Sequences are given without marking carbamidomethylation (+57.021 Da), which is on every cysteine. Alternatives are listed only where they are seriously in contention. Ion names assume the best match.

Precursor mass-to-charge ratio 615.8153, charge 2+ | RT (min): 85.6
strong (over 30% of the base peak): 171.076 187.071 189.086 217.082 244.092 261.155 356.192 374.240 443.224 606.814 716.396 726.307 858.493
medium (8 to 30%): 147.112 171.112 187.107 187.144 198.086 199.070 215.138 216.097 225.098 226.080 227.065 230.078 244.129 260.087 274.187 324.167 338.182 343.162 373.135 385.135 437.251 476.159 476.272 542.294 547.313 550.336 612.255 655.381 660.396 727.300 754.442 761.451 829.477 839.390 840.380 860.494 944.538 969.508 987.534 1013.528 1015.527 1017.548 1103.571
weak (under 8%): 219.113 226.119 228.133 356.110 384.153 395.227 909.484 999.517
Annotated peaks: 147.112 y1; 216.097 a2; 226.080 b2-18; 227.065 b2-17; 244.092 b2; 356.110 b3-17; 373.135 b3; 476.272 y4; 547.313 y5; 606.814 precursor-18^2; 660.396 y6; 761.451 y7; 858.493 y8; 987.534 y9
Peptide matches:
1. DQEPTLAESLK (very strong, 98%)
PTMs: none
Chemical formula: C52H87N13O21
Calculated mass: 1229.6139 Da
Organism: Bdellovibrio bacteriovorus
Residues the ladder does not order: D1-Q2, E8-L10

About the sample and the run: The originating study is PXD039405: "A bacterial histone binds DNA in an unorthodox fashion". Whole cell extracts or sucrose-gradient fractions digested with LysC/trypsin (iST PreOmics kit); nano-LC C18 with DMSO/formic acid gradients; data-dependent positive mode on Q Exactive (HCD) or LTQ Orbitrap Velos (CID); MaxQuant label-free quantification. Recorded for this sample: organism: Bdellovibrio bacteriovorus; material: cells; extract: whole cell extract; method: Q Exactive, HCD, 120 min gradient. The proteins had been digested by trypsin. Fragmented by HCD.